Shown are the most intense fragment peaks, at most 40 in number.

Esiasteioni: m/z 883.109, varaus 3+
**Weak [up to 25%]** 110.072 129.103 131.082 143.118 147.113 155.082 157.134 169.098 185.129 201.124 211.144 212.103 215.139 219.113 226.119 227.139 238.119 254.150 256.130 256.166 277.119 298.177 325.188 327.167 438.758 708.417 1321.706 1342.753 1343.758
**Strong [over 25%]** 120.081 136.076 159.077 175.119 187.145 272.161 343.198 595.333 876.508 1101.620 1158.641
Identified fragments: y1 +R = 175.119, y5 = 595.333, y6 +L = 708.417, y8 +PA = 876.508, y8^2+ = 438.758, y11 +PGA = 1101.620, y12 +G = 1158.641, y13 +Y = 1321.706, b2 +SA = 159.077, b3 +L = 272.161, b4 +A = 343.198, b3-18 = 254.150, b4-18 = 325.188, a2 = 131.082, GP internal = 155.082, AL-28 internal = 157.134, AP internal = 169.098, AL internal = 185.129, LS internal = 201.124, LP internal = 211.144, GPG internal = 212.103, AF internal = 219.113, PGA internal = 226.119, ALA internal = 256.166, FE internal = 277.119, LPS internal = 298.177, imm H = 110.072, imm F = 120.081, imm Y = 136.076
Peptide: SALAFELSAC[+57.0215]FEYGPGAPALPSHVR - 90%
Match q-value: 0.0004; Measured neutral mass: 2646.305 Da; Stretches of unproven order: S1-A2, F5-E12, P15-A17, P18-A19, P21-V24

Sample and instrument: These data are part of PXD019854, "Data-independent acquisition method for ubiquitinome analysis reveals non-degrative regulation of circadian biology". The sample originates from Homo sapiens. Sample details: strain: U2OS; material: cells; treatment: MG132 (proteasome inhibitor); dose: 10 µM; time: 4 h; medium: DMEM with 10% fetal bovine serum; extract: diGly (K-ε-GG) antibody enrichment; fraction: pool P2. The proteins were cleaved with trypsin. The instrument in this experiment was Q Exactive; ions were fragmented by HCD.